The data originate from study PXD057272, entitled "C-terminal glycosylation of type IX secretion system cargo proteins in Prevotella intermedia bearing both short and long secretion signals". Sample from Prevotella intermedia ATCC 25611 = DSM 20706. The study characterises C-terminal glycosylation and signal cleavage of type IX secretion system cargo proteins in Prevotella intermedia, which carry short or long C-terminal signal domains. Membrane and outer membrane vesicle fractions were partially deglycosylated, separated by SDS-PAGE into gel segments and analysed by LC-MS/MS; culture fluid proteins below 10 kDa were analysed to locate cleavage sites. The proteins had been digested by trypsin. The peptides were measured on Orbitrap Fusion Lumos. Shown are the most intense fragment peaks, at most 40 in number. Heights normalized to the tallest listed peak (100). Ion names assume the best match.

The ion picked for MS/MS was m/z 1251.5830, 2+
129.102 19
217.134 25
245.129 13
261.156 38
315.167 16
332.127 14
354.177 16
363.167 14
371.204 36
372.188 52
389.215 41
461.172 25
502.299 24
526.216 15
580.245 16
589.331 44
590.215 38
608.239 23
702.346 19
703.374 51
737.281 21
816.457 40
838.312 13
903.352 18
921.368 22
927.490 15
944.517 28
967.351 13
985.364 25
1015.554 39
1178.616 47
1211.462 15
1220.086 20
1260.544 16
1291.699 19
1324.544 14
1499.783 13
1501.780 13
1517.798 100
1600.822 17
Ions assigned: y1-18 at 129.102; a2 at 217.134; b2 at 245.129; y2 at 261.156; int LNS at 315.167; int PSM[+15.9949] at 332.127; int YAQ at 363.167; y3-18 at 371.204; y3-17 at 372.188; y3 at 389.215; int PSM[+15.9949]E at 461.172; y4 at 502.299; a5 at 580.245; y5 at 589.331; int PSM[+15.9949]EE at 590.215; b5 at 608.239; int PEIYAQ at 702.346; y6 at 703.374; b6 at 737.281; y7 at 816.457; b8-64 at 921.368; y8-17 at 927.490; y8 at 944.517; b8-18 at 967.351; b8 at 985.364; y9 at 1015.554; y10 at 1178.616; b10 at 1211.462; b11-64 at 1260.544; y11 at 1291.699; b11 at 1324.544; y13-18 at 1499.783; y13 at 1517.798
First choice: FPSM[+15.9949]EETM[+15.9949]PEIYAQLNSIQNK, 99%
Mods: oxidation on M4 and oxidation on M8
Calculated mass: 2501.1454 Da
Precursor error: +2.4 ppm
Share of listed intensity explained: 90%
Bonds covered: 14 of 20
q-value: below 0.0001
Observed mass: 2501.151 Da